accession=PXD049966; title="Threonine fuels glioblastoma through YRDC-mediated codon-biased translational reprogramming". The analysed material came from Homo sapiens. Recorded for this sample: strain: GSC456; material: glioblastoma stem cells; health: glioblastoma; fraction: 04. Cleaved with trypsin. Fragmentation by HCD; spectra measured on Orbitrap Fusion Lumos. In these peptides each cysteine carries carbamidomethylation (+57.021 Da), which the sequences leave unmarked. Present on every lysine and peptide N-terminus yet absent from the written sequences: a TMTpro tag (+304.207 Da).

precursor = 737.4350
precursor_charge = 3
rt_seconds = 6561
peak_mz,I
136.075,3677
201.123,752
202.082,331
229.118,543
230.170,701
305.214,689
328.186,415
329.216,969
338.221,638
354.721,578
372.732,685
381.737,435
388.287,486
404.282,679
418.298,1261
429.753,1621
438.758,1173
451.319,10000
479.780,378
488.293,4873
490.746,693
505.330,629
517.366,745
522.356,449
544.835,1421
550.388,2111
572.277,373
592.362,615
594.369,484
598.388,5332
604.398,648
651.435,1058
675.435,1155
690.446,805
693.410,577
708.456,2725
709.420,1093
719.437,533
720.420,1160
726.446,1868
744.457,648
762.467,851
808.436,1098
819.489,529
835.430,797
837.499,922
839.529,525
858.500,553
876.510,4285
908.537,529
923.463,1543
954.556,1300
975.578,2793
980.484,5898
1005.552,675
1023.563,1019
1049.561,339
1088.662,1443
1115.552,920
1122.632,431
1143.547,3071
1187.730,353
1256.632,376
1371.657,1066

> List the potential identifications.
1) VLSASNVLVDAEGTVK - 99%

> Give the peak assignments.
451.32 is y1; 876.51 is b6; 975.58 is b7; 708.46 is y4; 550.39 is y2; 1088.66 is b8; 675.44 is b4; 651.44 is y3; 1023.56 is y7; 837.50 is y5; 762.47 is b5; 690.45 is y4-H2O; 201.12 is int LS; 517.37 is b2; 305.21 is cleaved tag; 404.28 is b1; 1005.55 is y7-H2O; 744.46 is b5-H2O; 604.40 is b3; 858.50 is b6-H2O; 908.54 is y6; 819.49 is y5-H2O; 1122.63 is y8; 328.19 is int LVD; 1187.73 is b9; 202.08 is int SN